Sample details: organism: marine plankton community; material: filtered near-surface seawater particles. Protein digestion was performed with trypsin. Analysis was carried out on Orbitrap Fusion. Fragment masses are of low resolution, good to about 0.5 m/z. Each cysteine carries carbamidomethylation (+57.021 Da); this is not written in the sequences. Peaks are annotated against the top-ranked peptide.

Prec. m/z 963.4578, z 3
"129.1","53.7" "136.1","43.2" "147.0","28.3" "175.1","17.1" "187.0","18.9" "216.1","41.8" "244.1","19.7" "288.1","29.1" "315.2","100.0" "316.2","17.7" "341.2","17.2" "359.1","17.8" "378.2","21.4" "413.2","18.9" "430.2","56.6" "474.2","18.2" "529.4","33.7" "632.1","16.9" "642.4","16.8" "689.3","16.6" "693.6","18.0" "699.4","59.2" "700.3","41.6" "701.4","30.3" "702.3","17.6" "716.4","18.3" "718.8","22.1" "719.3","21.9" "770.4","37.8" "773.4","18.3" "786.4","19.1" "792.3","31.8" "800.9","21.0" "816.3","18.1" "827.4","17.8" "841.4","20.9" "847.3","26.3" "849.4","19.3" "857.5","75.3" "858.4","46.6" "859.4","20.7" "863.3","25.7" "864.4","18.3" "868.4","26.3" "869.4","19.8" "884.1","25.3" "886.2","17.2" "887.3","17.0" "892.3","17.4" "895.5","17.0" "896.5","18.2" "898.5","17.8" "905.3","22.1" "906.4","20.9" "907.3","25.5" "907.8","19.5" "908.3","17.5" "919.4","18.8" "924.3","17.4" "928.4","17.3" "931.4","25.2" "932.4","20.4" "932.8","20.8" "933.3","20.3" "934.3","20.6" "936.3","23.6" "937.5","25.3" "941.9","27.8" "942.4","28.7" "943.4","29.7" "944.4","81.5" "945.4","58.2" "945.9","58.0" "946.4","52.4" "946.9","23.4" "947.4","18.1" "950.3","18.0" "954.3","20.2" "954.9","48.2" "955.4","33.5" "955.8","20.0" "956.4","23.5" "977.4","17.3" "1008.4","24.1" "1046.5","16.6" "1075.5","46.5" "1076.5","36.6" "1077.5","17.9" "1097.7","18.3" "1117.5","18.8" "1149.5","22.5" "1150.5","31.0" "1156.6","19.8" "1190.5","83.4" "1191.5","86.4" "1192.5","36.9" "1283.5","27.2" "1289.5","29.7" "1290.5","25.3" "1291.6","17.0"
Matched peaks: y1 (147.0), y3 (315.2), y4 (430.2), y5 (529.4), y6 (642.4), y7 (699.4), y8 (770.4), y9 (857.5), y10 (944.4), y11 (1075.5), y12 (1190.5), y19++ (941.9), b2 (216.1), b6 (689.3), b11 (1149.5), b14++ (718.8), b17++ (907.3), y1-H2O (129.1), y4-NH3 (413.2), b17-H2O++ (898.5), y13 or b13-H2O (1289.5), imm. Y (136.1), y9 isotope (858.4), y10 isotope (945.4), y11 isotope (1076.5)
Putative peptide: SKPFNDGFNAATGEYVDMSSAGIVDPAK
Reliability: confident
Modifications: none; Mass error: +6.3 ppm; Backbone bonds with an ion: 16 of 27; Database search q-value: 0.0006